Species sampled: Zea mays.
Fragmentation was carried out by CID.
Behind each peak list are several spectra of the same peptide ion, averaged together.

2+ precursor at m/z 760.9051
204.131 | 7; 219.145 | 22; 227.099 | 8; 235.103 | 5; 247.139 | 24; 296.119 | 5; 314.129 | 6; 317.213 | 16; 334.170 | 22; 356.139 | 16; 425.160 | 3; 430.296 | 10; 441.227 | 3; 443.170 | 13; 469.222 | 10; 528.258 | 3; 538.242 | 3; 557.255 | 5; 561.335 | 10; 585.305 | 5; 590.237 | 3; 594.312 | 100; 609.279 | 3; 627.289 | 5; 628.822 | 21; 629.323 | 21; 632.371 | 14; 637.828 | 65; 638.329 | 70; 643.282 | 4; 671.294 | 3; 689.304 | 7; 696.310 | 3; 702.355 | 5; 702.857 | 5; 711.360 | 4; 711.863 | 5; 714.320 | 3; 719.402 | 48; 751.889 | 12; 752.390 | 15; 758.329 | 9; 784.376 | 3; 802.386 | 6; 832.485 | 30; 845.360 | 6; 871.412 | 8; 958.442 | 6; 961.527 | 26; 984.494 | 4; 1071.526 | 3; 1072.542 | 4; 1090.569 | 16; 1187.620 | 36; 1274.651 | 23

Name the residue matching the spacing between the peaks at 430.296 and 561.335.
The interval measures 131.039 and matches methionine (M), residue mass 131.040.

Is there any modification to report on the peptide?
No reportable modification.

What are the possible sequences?
VFSPEEISAMILGK (99%)

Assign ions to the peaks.
y2	204.131
a2	219.145
int(PE)	227.099
int(FS)	235.103
b2	247.139
int(SPE-H2O)	296.119
int(SPE)	314.129
y3	317.213
b3	334.170
int(PEE)	356.139
y4	430.296
int(SPEE)	443.170
int(PEEI)	469.222
y5	561.335
y11-H2O++	585.305
y11++	594.312
int(PEEISA)	627.289
y12-H2O++	628.822
y12-H2O++ isotope	629.323
y6	632.371
y12++	637.828
y12++ isotope	638.329
b6-H2O	671.294
b6	689.304
y13-H2O++	702.355
y13-H2O++ isotope	702.857
y13++	711.360
y13++ isotope	711.863
y7	719.402
p-H2O++	751.889
p-H2O++ isotope	752.390
b7-H2O	784.376
b7	802.386
y8	832.485
b8-H2O	871.412
y9	961.527
y10	1090.569
y11	1187.620
y12	1274.651